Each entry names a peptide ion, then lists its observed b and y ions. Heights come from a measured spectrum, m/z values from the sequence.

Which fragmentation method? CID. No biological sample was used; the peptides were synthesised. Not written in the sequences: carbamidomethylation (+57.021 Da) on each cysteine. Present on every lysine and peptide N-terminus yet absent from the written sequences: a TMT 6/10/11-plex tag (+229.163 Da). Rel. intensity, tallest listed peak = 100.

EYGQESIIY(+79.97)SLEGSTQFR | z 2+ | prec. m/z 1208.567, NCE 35
    [359.2128,15] (b1)
    [450.2459,8] (y3)
    [522.2761,19] (b2)
    [551.2936,13] (y4)
    [579.2976,15] (b3)
    [634.2714,4] (y10++)
    [638.3256,11] (y5)
    [690.8134,3] (y11++)
    [695.3471,99] (y6)
    [707.3562,38] (b4)
    [747.3554,6] (y12++)
    [790.8715,5] (y13++)
    [824.3897,31] (y7)
    [836.3987,91] (b5)
    [855.3928,10] (y14++)
    [919.4221,11] (y15++)
    [923.4308,51] (b6)
    [937.4738,23] (y8)
    [947.9327,15] (y16++)
    [1024.5059,58] (y9)
    [1029.4645,10] (y17++)
    [1036.5149,77] (b7)
    [1149.5989,100] (b8)
    [1267.5354,58] (y10)
    [1380.6195,57] (y11)
    [1392.6285,39] (b9)
    [1479.6606,11] (b10)
    [1493.7036,20] (y12)
    [1580.7356,56] (y13)
    [1592.7446,9] (b11)
    [1709.7782,4] (y14)
    [1721.7872,59] (b12)
    [1778.8087,15] (b13)
    [1865.8407,3] (b14)
    [1894.8583,18] (y16)
    [1966.8884,2] (b15)

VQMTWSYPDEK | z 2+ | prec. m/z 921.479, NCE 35
    [329.2386,13] (b1)
    [376.2757,31] (y1)
    [457.2972,23] (b2)
    [505.3183,100] (y2)
    [577.2900,1] (y7++)
    [588.3377,26] (b3)
    [620.3453,3] (y3)
    [689.3854,38] (b4)
    [693.3340,2] (y9++)
    [717.3980,96] (y4)
    [757.3633,1] (y10++)
    [875.4647,32] (b5)
    [880.4614,34] (y5)
    [962.4967,33] (b6)
    [967.4934,43] (y6)
    [1125.5601,31] (b7)
    [1153.5728,32] (y7)
    [1222.6128,1] (b8)
    [1254.6204,29] (y8)
    [1337.6398,79] (b9)
    [1385.6609,15] (y9)
    [1466.6824,14] (b10)
    [1513.7195,24] (y10)

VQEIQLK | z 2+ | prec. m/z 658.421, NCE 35
    [329.2386,45] (b1)
    [376.2757,61] (y1)
    [457.2972,37] (b2)
    [489.3598,43] (y2)
    [586.3398,100] (b3)
    [617.4184,58] (y3)
    [699.4238,48] (b4)
    [730.5024,71] (y4)
    [827.4824,62] (b5)
    [859.5450,41] (y5)
    [940.5665,39] (b6)
    [987.6036,91] (y6)

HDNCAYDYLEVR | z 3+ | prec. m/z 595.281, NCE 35
    [175.1190,3] (y1)
    [241.6317,1] (b2++)
    [274.1874,24] (y2)
    [298.6531,18] (b3++)
    [340.1923,2] (y5++)
    [367.2291,5] (b1)
    [378.6685,49] (b4++)
    [403.2299,18] (y3)
    [414.1870,76] (b5++)
    [479.2375,8] (y7++)
    [482.2561,20] (b2)
    [495.7187,24] (b6++)
    [514.7560,4] (y8++)
    [516.3140,33] (y4)
    [553.2322,100] (b7++)
    [634.7638,28] (b8++)
    [651.7928,2] (y10++)
    [679.3774,43] (y5)
    [691.3058,8] (b9++)
    [709.3063,1] (y11++)
    [755.8271,28] (b10++)
    [756.3297,28] (b4)
    [794.4043,66] (y6)
    [805.3613,10] (b11++)
    [827.3668,21] (b5)
    [957.4677,57] (y7)
    [990.4301,1] (b6)
    [1028.5048,12] (y8)
    [1105.4570,2] (b7)

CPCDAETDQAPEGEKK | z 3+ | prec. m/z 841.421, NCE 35
    [367.2704,12] (y2++)
    [376.2757,8] (y1)
    [390.2009,30] (b1)
    [431.7917,1] (y3++)
    [460.3025,36] (y4++)
    [487.2536,1] (b2)
    [524.8238,3] (y5++)
    [573.3502,95] (y6++)
    [608.8687,29] (y7++)
    [647.2842,7] (b3)
    [672.8980,83] (y8++)
    [730.4115,7] (y9++)
    [733.5336,13] (y2)
    [762.3112,100] (b4)
    [780.9353,28] (y10++)
    [833.3483,20] (b5)
    [862.5762,3] (y3)
    [880.9752,47] (y12++)
    [919.5977,14] (y4)
    [938.4886,5] (y13++)
    [962.3909,25] (b6)
    [1018.5040,3] (y14++)
    [1048.6403,6] (y5)
    [1063.4386,6] (b7)
    [1067.0304,55] (y15++)
    [1073.9929,12] (b15++)
    [1145.6930,64] (y6)
    [1178.4656,58] (b8)
    [1216.7301,8] (y7)
    [1306.5242,12] (b9)
    [1344.7887,5] (y8)
    [1377.5613,21] (b10)
    [1459.8157,2] (y9)
    [1560.8634,1] (y10)
    [1603.6566,9] (b12)
    [1760.9431,2] (y12)
    [1789.7207,4] (b14)

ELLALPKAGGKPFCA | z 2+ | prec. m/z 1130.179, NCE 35
    [359.2128,6] (b1)
    [472.2969,13] (b2)
    [494.2068,2] (y4)
    [585.3809,23] (b3)
    [656.4180,43] (b4)
    [704.9500,1] (b10++)
    [745.9313,18] (y10++)
    [769.5021,41] (b5)
    [802.4734,7] (y11++)
    [837.9919,4] (y12++)
    [851.4647,5] (y5)
    [866.5549,2] (b6)
    [883.5790,37] (b11++)
    [894.5339,5] (y13++)
    [908.4861,3] (y6)
    [951.0760,8] (y14++)
    [965.5076,13] (y7)
    [1005.6396,10] (b13++)
    [1036.5447,10] (y8)
    [1085.6549,11] (b14++)
    [1223.8127,8] (b7)
    [1294.8499,9] (b8)
    [1351.8713,3] (b9)
    [1393.8026,4] (y9)
    [1408.8928,2] (b10)
    [1490.8553,100] (y10)
    [1603.9395,18] (y11)
    [1674.9766,16] (y12)
    [1766.1508,5] (b11)
    [1788.0607,6] (y13)
    [1901.1447,4] (y14)

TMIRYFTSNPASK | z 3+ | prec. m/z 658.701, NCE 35
    [232.1575,1] (y2++)
    [316.2025,10] (y4++)
    [331.2179,10] (b1)
    [366.2254,15] (b4++)
    [376.2757,25] (y1)
    [416.7399,3] (y6++)
    [447.7571,3] (b5++)
    [462.2584,6] (b2)
    [463.3078,39] (y2)
    [467.2638,3] (y7++)
    [521.2913,4] (b6++)
    [534.3448,18] (y3)
    [540.7980,3] (y8++)
    [571.8151,10] (b7++)
    [575.3424,13] (b3)
    [615.3311,35] (b8++)
    [622.3297,8] (y9++)
    [631.3976,100] (y4)
    [672.3526,59] (b9++)
    [700.3802,8] (y10++)
    [720.8790,15] (b10++)
    [731.4435,6] (b4)
    [745.4406,10] (y5)
    [756.3975,27] (b11++)
    [799.9136,15] (b12++)
    [822.4425,20] (y12++)
    [832.4726,10] (y6)
    [894.5069,1] (b5)
    [933.5203,4] (y7)
    [1041.5753,1] (b6)
    [1080.5887,3] (y8)
    [1142.6229,6] (b7)
    [1229.6550,3] (b8)
    [1243.6520,17] (y9)
    [1343.6979,8] (b9)
    [1512.8372,1] (y11)
    [1598.8198,1] (b12)

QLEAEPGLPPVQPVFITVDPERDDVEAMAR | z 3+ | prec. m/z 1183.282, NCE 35
    [358.2288,5] (b1)
    [448.2337,3] (y4)
    [471.3128,6] (b2)
    [531.7535,3] (y9++)
    [577.2762,2] (y5)
    [600.3555,15] (b3)
    [644.8011,60] (y11++)
    [671.3926,14] (b4)
    [676.3447,18] (y6)
    [751.8488,4] (y13++)
    [791.3716,8] (y7)
    [800.4351,49] (b5)
    [802.3727,3] (y14++)
    [858.9147,2] (y15++)
    [897.4879,4] (b6)
    [906.3986,5] (y8)
    [954.5094,9] (b7)
    [981.9831,4] (y17++)
    [1030.5095,8] (y18++)
    [1062.4996,3] (y9)
    [1067.5934,40] (b8)
    [1094.5388,6] (y19++)
    [1144.0730,5] (y20++)
    [1164.6462,5] (b9)
    [1192.5994,1] (y21++)
    [1241.1257,59] (y22++)
    [1261.6990,4] (b10)
    [1288.5950,34] (y11)
    [1297.6678,5] (y23++)
    [1326.1785,10] (y24++)
    [1360.7673,3] (b11)
    [1374.7050,100] (y25++)
    [1379.2367,5] (b23++)
    [1403.6219,5] (y12)
    [1436.7501,13] (b24++)
    [1439.2262,7] (y26++)
    [1474.7448,22] (y27++)
    [1488.8259,4] (b12)
    [1502.6904,3] (y13)
    [1539.2660,13] (y28++)
    [1550.8057,8] (b26++)
    [1585.8788,4] (b13)
    [1586.3242,4] (b27++)
    [1595.8081,14] (y29++)
    [1603.7380,1] (y14)
    [1651.8445,6] (b28++)
    [1716.8221,1] (y15)
    [1945.0996,1] (b16)
    [1962.9590,1] (y17)

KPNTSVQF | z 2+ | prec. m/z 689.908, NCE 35
    [294.1448,2] (y2)
    [450.2894,4] (b4++)
    [480.2453,3] (y4)
    [493.8054,20] (b5++)
    [543.3396,24] (b6++)
    [587.4281,23] (b1)
    [607.3689,100] (b7++)
    [792.3887,9] (y7)
    [798.5238,1] (b3)
    [899.5715,1] (b4)
    [986.6035,4] (b5)
    [1085.6719,12] (b6)

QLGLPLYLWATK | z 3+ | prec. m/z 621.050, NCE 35
    [358.2288,3] (b1)
    [367.7236,10] (y4++)
    [376.2757,100] (y1)
    [424.2656,8] (y5++)
    [471.3128,3] (b2)
    [477.3234,81] (y2)
    [505.7972,10] (y6++)
    [528.3343,11] (b3)
    [548.3605,48] (y3)
    [562.3393,6] (y7++)
    [610.8657,22] (y8++)
    [641.4184,15] (b4)
    [734.4398,20] (y4)
    [738.4711,1] (b5)
    [752.4604,4] (y11++)
    [847.5239,3] (y5)
    [851.5552,15] (b6)
    [1010.5872,6] (y6)
    [1014.6185,19] (b7)
    [1127.7026,30] (b8)